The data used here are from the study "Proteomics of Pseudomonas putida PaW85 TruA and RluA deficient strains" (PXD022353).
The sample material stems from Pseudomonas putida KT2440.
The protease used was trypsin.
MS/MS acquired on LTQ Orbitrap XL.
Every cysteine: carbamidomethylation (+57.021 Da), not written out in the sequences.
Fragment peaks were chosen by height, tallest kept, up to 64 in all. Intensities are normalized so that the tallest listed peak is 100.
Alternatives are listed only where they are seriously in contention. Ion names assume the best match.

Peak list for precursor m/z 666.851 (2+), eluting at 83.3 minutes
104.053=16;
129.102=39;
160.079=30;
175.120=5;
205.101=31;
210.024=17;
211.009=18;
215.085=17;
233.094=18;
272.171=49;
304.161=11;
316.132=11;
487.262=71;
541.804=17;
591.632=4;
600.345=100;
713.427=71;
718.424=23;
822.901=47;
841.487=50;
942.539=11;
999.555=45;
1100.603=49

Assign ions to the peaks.
- 175.12: y1
- 272.17: y2
- 487.26: y4
- 600.35: y5
- 713.43: y6
- 841.49: y7
- 942.54: y8
- 999.56: y9
- 1100.60: y10
- 233.09: b2
- 541.80: y10-H2O++
- 215.09: b2-H2O
- 316.13: b3-H2O
- 205.10: a2
- 104.05: imm. M

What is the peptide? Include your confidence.
MTTGTQIISQPR (prob. 99%)

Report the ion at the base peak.
The ion observed at m/z 600.345 is y5. It represents the last 5 residues (ISQPR), charge 1+.